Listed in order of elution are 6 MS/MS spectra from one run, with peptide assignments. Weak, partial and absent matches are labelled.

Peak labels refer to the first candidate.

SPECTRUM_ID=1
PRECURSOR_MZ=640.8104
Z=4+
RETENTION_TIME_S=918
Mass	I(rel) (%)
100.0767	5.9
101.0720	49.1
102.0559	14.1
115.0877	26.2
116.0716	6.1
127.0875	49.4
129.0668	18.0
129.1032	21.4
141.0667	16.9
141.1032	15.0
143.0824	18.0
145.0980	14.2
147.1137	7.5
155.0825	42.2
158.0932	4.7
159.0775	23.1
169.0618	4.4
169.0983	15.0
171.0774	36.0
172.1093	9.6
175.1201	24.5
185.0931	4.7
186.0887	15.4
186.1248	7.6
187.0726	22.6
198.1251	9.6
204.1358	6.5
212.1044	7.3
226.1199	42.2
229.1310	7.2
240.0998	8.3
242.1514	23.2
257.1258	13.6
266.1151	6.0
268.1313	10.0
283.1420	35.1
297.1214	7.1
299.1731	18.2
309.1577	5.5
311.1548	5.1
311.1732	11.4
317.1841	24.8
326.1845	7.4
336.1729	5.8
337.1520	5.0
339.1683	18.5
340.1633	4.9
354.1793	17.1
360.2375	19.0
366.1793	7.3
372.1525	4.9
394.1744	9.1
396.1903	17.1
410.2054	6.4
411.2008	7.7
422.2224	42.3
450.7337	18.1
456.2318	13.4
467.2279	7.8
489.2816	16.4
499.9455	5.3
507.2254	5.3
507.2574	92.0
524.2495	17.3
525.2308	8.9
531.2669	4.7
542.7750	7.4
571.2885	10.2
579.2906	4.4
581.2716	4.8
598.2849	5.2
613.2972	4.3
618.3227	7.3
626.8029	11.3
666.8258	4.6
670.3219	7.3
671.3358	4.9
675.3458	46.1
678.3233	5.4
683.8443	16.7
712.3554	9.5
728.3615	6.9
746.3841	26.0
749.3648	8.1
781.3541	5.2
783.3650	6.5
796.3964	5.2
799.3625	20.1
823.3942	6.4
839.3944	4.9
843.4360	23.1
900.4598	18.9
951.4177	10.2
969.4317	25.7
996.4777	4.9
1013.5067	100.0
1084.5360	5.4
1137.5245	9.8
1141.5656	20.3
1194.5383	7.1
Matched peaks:
| m/z | ion |
|---|---|
| 175.12 | y1 +R |
| 360.24 | y3 +GK |
| 489.28 | y4 +E |
| 618.32 | y5 +E |
| 675.35 | y6 +G |
| 746.38 | y7 +A |
| 843.44 | y8 +P |
| 422.22 | y8++ |
| 900.46 | y9 +G |
| 450.73 | y9++ |
| 1013.51 | y10 +P[Oxidation] |
| 507.26 | y10++ |
| 1084.54 | y11 +A |
| 542.78 | y11++ |
| 1141.57 | y12 +G |
| 571.29 | y12++ |
| 683.84 | y14++ +PQ |
| 456.23 | y14+++ |
| 712.36 | y15++ +G |
| 796.40 | y17++ +PA |
| 531.27 | y17+++ |
| 749.36 | y24+++ |
| 187.07 | b2 +GE |
| 372.15 | b4 +QG |
| 613.30 | b6 +P[Oxidation]K |
| 670.32 | b7 +G |
| 799.36 | b8 +E |
| 969.43 | b10 +P[Oxidation]G |
| 1137.52 | b12 +PA |
| 1194.54 | b13 +G |
| 158.09 | y1-NH3 |
| 172.11 | y3-NH3++ |
| 996.48 | y10-NH3 |
| 626.80 | y13-NH3++ |
| 169.06 | b2-H2O |
| 297.12 | b3-H2O |
| 781.35 | b8-H2O |
| 951.42 | b10-H2O |
| 525.23 | b11-NH3++ |
| 159.08 | a2 |
| 127.09 | int(GP-CO) |
| 129.07 | int(AG) |
| 141.10 | int(PA-CO) |
| 143.08 | int(GP[Oxidation]-CO) |
| 155.08 | int(GP) |
| 169.10 | int(PA) |
| 171.08 | int(GP[Oxidation]) |
| 185.09 | int(AP[Oxidation]) |
| 186.09 | int(QG) |
| 186.12 | int(KG) |
| 198.13 | int(PQ-CO) |
| 226.12 | int(PQ) |
| 242.15 | int(P[Oxidation]K) |
| 257.13 | int(QGA) |
| 268.13 | int(P[Oxidation]GP) |
| 283.14 | int(GPQ) |
| 299.17 | int(GP[Oxidation]K) |
| 339.17 | int(P[Oxidation]GPA) |
| 340.16 | int(GPQG) |
| 354.18 | int(AGPQ) |
| 396.19 | int(P[Oxidation]GPAG) |
| 467.23 | int(PQGAP[Oxidation]) |
| 524.25 | int(PQGAP[Oxidation]G) |
| 598.28 | int(P[Oxidation]KGEP[Oxidation]G) |
| 101.07 | Q immonium |
| 102.06 | E immonium |
Leading candidate: GEQGP[Oxidation]KGEP[Oxidation]GPAGPQGAP[Oxidation]GPAGEEGKR
Conf.: 75%
Next best: nothing close

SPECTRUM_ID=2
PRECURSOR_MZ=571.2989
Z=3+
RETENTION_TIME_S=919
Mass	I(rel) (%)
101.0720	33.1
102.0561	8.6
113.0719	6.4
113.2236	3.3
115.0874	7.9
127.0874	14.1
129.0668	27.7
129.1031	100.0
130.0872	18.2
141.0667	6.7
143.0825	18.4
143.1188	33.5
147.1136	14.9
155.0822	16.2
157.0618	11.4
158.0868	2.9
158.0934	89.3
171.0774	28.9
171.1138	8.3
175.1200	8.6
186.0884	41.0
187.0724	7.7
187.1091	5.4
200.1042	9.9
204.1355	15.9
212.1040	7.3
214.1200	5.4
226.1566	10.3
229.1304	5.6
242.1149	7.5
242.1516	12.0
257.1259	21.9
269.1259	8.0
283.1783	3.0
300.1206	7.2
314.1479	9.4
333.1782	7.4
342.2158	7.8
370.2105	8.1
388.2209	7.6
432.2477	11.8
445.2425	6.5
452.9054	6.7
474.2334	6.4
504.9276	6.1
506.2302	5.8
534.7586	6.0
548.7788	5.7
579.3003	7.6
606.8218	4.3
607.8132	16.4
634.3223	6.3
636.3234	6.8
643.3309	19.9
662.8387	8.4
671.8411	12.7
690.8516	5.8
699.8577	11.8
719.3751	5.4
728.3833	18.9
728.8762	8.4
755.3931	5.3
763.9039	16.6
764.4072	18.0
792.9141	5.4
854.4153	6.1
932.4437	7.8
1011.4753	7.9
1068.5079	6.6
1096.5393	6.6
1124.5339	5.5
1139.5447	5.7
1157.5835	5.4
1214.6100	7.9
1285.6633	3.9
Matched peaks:
| m/z | ion |
|---|---|
| 147.11 | y1 +K |
| 333.18 | y3 +GE |
| 432.25 | y4 +V |
| 932.44 | y9 |
| 579.30 | y11++ +PK |
| 1214.61 | y12 +G |
| 607.81 | y12++ |
| 1285.66 | y13 +A |
| 643.33 | y13++ |
| 728.38 | y15++ +GI |
| 763.90 | y16++ +A |
| 186.09 | b2 +[Carbamidomethyl]-GA |
| 257.13 | b3 +A |
| 314.15 | b4 +G |
| 129.10 | y1-H2O |
| 130.09 | y1-NH3 |
| 158.09 | y3-H2O++ |
| 719.38 | y15-H2O++ |
| 755.39 | y16-NH3++ |
| 158.09 | a2 |
| 229.13 | a3 |
| 200.10 | int(AAG) |
| 242.15 | int(AGI) |
| 283.18 | int(GPK) |
| 102.06 | E immonium |
| 764.41 | y16++ M+1 |
Leading candidate: [Carbamidomethyl]-GAAGIAGPKGDRGDVGEK
Conf.: 70%
Next best: nothing close

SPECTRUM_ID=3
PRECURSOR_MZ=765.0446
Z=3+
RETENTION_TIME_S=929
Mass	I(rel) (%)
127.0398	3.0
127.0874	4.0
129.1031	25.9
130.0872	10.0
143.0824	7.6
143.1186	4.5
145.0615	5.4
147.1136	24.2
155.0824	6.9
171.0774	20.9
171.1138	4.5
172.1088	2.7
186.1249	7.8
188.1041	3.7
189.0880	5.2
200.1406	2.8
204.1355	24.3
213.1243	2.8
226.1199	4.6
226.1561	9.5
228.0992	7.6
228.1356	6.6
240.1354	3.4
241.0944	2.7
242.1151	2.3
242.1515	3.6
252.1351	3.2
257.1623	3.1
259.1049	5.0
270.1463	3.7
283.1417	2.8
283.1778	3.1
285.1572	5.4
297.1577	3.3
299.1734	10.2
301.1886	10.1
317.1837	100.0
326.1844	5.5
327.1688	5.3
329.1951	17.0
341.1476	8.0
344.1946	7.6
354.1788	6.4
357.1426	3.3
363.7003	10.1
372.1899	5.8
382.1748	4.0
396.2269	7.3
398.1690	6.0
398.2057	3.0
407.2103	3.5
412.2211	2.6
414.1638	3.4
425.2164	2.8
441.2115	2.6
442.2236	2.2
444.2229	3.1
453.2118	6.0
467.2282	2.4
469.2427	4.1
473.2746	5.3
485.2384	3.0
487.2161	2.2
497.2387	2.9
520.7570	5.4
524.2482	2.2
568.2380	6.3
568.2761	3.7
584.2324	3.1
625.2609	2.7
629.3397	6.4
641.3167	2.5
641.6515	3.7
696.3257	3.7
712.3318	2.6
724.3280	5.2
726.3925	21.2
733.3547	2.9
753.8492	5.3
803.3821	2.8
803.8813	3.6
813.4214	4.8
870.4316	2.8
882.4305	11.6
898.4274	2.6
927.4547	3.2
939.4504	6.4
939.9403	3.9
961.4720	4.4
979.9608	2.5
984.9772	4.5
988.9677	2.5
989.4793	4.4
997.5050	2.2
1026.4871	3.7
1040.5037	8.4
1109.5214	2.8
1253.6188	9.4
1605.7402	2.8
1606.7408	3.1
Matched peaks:
| m/z | ion |
|---|---|
| 147.11 | y1 +K |
| 204.14 | y2 +G |
| 317.18 | y3 +P[Oxidation] |
| 473.27 | y5 +GV |
| 813.42 | y9 |
| 407.21 | y9++ |
| 870.43 | y10 +G |
| 927.45 | y11 +G |
| 1040.50 | y12 +P[Oxidation] |
| 520.76 | y12++ |
| 961.47 | y21++ |
| 228.14 | b3 +GGL |
| 285.16 | b4 +G |
| 372.19 | b5 +S |
| 485.24 | b6 +P[Oxidation] |
| 939.45 | b11 |
| 1253.62 | b14 +KGE |
| 988.97 | b23++ |
| 129.10 | y1-H2O |
| 130.09 | y1-NH3 |
| 186.12 | y2-H2O |
| 299.17 | y3-H2O |
| 398.21 | y9-H2O++ |
| 354.18 | b5-H2O |
| 467.23 | b6-H2O |
| 524.25 | b7-H2O |
| 979.96 | b23-H2O++ |
| 200.14 | a3 |
| 257.16 | a4 |
| 344.19 | a5 |
| 226.12 | int(PGA) |
| 228.10 | int(P[Oxidation]GG) |
| 270.15 | int(GVP[Oxidation]) |
| 283.14 | int(GPGA) |
| 283.18 | int(GPK) |
| 327.17 | int(GVP[Oxidation]G) |
| 341.15 | int(PGAD) |
| 357.14 | int(GEP[Oxidation]G) |
| 382.17 | int(P[Oxidation]GGPG) |
| 396.23 | int(P[Oxidation]GPK) |
| 398.17 | int(PGADG) |
| 453.21 | int(P[Oxidation]GGPGA) |
| 497.24 | int(PGADGV) |
| 568.28 | int(P[Oxidation]GPKGD) |
Leading candidate: GGLGSP[Oxidation]GPKGDKGEP[Oxidation]GGPGADGVP[Oxidation]GK
Conf.: 75%
Next best: nothing close

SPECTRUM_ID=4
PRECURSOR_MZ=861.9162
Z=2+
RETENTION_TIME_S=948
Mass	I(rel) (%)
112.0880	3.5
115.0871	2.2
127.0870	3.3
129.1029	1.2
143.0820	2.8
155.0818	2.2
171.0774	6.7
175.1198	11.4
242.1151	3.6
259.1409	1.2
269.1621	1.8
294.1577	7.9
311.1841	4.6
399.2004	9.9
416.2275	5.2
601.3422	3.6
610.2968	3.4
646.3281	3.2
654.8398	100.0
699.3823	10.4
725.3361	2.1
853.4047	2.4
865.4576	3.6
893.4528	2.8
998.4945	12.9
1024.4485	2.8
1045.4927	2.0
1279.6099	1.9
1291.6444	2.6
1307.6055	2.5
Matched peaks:
| m/z | ion |
|---|---|
| 175.12 | y1 +R |
| 416.23 | y4 +P[Oxidation]GA |
| 699.38 | y7 +P[Oxidation]GL |
| 998.49 | y10 +P[Oxidation]GE |
| 654.84 | y13++ +PGR |
| 725.34 | b8 |
| 1024.45 | b11 +P[Oxidation]GE |
| 1307.61 | b14 +P[Oxidation]GL |
| 399.20 | y4-NH3 |
| 1291.64 | y13-NH3 |
| 646.33 | y13-NH3++ |
| 1279.61 | a14 |
| 853.40 | p-NH3++ |
| 127.09 | int(PG-CO) |
| 143.08 | int(P[Oxidation]G-CO) |
| 155.08 | int(PG) |
| 171.08 | int(P[Oxidation]G) |
| 242.12 | int(P[Oxidation]GA) |
| 311.18 | int(PGR) |
| 610.30 | int(PGRP[Oxidation]GE) |
| 112.09 | R-NH3 immonium |
Leading candidate: GANGDPGRP[Oxidation]GEP[Oxidation]GLP[Oxidation]GAR
Conf.: 40%
Next best: nothing close

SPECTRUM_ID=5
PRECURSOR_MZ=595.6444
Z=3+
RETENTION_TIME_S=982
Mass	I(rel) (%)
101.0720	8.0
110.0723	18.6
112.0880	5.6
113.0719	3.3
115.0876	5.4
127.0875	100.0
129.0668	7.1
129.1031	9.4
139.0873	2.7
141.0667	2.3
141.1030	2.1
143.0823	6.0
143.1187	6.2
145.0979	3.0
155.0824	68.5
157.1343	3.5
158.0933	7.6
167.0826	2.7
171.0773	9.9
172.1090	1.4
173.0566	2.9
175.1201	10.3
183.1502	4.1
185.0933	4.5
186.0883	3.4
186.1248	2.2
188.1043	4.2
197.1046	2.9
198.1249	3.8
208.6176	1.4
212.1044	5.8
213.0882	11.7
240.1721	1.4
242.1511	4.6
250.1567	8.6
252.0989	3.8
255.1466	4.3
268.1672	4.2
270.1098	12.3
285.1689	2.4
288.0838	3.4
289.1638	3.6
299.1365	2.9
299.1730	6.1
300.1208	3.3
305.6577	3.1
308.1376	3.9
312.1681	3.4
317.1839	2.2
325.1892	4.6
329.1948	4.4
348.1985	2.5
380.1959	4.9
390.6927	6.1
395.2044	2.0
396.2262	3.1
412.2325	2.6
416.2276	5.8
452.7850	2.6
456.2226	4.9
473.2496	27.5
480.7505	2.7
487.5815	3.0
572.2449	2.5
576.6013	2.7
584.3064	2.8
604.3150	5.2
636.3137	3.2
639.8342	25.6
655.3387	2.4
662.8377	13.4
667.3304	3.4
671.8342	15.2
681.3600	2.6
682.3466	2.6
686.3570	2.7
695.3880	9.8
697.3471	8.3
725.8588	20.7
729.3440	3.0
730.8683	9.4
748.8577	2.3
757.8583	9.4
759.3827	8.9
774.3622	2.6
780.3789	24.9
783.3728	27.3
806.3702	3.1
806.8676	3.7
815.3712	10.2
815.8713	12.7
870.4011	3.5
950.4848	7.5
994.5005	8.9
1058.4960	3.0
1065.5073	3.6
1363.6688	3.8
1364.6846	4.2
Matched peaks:
| m/z | ion |
|---|---|
| 175.12 | y1 +R |
| 473.25 | y4 +P[Oxidation]GQ |
| 305.66 | y5++ +H |
| 667.33 | y6 +G |
| 780.38 | y7 +P[Oxidation] |
| 390.69 | y7++ |
| 950.48 | y9 +GL |
| 1065.51 | y10 +D |
| 1363.67 | y13 +P[Oxidation]GK |
| 682.35 | y13++ |
| 730.87 | y14++ +P |
| 759.38 | y15++ +G |
| 155.08 | b2 +GP |
| 268.17 | b3 +L |
| 325.19 | b4 +G |
| 158.09 | y1-NH3 |
| 285.17 | y2-H2O |
| 456.22 | y4-NH3 |
| 250.16 | b3-H2O |
| 127.09 | a2 |
| 240.17 | a3 |
| 143.08 | int(P[Oxidation]G-CO) |
| 171.08 | int(P[Oxidation]G) |
| 173.06 | int(DG) |
| 186.09 | int(GQ) |
| 186.12 | int(GK) |
| 299.14 | int(P[Oxidation]GQ) |
| 299.17 | int(P[Oxidation]GK) |
| 308.14 | int(P[Oxidation]GH) |
| 396.23 | int(PP[Oxidation]GK) |
| 584.31 | int(P[Oxidation]GKDGL) |
| 101.07 | Q immonium |
| 110.07 | H immonium |
| 112.09 | R-NH3 immonium |
Leading candidate: GPLGPP[Oxidation]GKDGLP[Oxidation]GHP[Oxidation]GQR
Conf.: 70%
Next best: nothing close

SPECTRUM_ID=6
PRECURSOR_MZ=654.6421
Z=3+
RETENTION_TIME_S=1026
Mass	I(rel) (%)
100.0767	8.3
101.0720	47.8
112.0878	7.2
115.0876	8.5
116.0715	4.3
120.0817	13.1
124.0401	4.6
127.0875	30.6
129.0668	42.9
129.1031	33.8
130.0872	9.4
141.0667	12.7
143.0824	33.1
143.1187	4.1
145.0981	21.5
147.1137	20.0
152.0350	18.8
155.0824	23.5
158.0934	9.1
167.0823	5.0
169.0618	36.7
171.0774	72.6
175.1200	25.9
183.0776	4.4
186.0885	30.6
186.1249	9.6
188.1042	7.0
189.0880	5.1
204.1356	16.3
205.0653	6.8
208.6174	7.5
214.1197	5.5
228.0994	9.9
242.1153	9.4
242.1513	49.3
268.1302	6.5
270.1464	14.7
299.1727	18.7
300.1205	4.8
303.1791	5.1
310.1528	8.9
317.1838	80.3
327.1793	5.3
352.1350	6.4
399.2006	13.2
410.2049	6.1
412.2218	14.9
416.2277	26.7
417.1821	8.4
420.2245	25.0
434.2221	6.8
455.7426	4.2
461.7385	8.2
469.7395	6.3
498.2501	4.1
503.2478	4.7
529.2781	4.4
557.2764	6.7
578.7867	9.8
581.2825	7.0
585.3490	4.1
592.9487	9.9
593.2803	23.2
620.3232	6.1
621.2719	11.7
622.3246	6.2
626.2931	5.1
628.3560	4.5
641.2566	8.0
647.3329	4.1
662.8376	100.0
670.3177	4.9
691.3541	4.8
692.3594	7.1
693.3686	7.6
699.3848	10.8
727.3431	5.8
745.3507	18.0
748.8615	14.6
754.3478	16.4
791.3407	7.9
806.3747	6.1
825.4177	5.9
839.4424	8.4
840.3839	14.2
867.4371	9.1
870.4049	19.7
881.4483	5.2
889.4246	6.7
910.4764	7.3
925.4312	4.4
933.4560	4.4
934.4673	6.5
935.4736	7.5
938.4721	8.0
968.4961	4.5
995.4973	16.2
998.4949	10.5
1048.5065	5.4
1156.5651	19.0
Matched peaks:
| m/z | ion |
|---|---|
| 147.11 | y1 +K |
| 204.14 | y2 +G |
| 317.18 | y3 +P[Oxidation] |
| 503.25 | y5 +GE |
| 745.35 | y8 +GAN |
| 1156.57 | y12 |
| 578.79 | y12++ |
| 754.35 | y15++ +M[Oxidation]GF |
| 592.95 | y18+++ +P[Oxidation]GV |
| 186.09 | b2 +GQ |
| 129.10 | y1-H2O |
| 130.09 | y1-NH3 |
| 186.12 | y2-H2O |
| 299.17 | y3-H2O |
| 670.32 | y7-H2O |
| 727.34 | y8-H2O |
| 169.06 | b2-NH3 |
| 158.09 | a2 |
| 270.15 | int(P[Oxidation]GV) |
| 300.12 | int(GEP[Oxidation]) |
| 352.14 | int(M[Oxidation]GF) |
| 412.22 | int(P[Oxidation]GP[Oxidation]K) |
| 417.18 | int(P[Oxidation]GVM[Oxidation]) |
| 621.27 | int(P[Oxidation]GVM[Oxidation]GF) |
| 101.07 | Q immonium |
| 120.08 | F immonium |
Leading candidate: GQP[Oxidation]GVM[Oxidation]GFP[Oxidation]GP[Oxidation]KGANGEP[Oxidation]GK
Conf.: 35%
Next best: nothing close

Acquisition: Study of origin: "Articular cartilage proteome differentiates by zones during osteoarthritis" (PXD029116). Source species: Homo sapiens. Sample conditions: material: articular cartilage; extract: superficial zone. Protease: trypsin. Acquisition instrument: Q Exactive.